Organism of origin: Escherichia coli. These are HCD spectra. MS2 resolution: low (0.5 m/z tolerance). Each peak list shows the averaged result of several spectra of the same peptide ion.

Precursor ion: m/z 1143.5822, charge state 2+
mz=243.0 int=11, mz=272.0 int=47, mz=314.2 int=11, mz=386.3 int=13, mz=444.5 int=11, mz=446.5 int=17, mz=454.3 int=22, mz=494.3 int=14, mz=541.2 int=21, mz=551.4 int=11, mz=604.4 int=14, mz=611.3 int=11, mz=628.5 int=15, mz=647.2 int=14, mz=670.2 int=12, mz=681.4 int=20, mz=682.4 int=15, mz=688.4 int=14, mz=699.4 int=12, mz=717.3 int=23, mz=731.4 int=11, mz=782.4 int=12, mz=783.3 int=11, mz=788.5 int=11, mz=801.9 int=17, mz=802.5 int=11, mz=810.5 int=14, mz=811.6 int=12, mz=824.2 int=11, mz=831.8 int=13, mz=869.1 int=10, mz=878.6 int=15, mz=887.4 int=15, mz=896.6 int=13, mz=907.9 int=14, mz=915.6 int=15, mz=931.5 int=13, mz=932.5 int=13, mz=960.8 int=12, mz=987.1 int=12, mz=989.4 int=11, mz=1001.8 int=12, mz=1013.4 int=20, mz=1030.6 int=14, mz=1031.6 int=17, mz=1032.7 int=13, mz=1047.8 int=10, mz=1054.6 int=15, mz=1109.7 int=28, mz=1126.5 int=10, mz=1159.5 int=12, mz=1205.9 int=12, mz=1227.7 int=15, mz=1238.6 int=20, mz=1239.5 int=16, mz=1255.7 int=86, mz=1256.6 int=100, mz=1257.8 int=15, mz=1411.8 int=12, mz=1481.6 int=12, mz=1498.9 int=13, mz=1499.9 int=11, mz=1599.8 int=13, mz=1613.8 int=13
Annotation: b14 = 1256.6, y11 = 1255.7, b3 = 272.0, b8 = 717.3, b5-H2O = 454.3, b6-H2O = 541.2, b14-H2O or y11-NH3 = 1238.6, b12-H2O or y9-NH3 = 1013.4, b12 = 1031.6, y11^2 or b7-H2O = 628.5, y18^2 = 907.9, y6 = 688.4, y9 = 1030.6, y8 = 931.5, y14 = 1498.9, b12 iso1 = 1032.7, y13 = 1411.8, b8-H2O = 699.4, y14-NH3 = 1481.6, y14 iso1 = 1499.9, y3-H2O = 314.2, y7 = 802.5, b9 = 788.5
Best hit: TGLLSSSAASGVPQVENLENKGQ - 0.99
Monoisotopic mass: 2285.1499 Da
Explained intensity: 49%
From protein: Argininosuccinate synthase (argG, P0A6E4)
Species: Escherichia coli
Order not fixed by the main ion series: T1-L3, L4-S5, S6-A8, G11-V12, P13-Q14, L18-Q23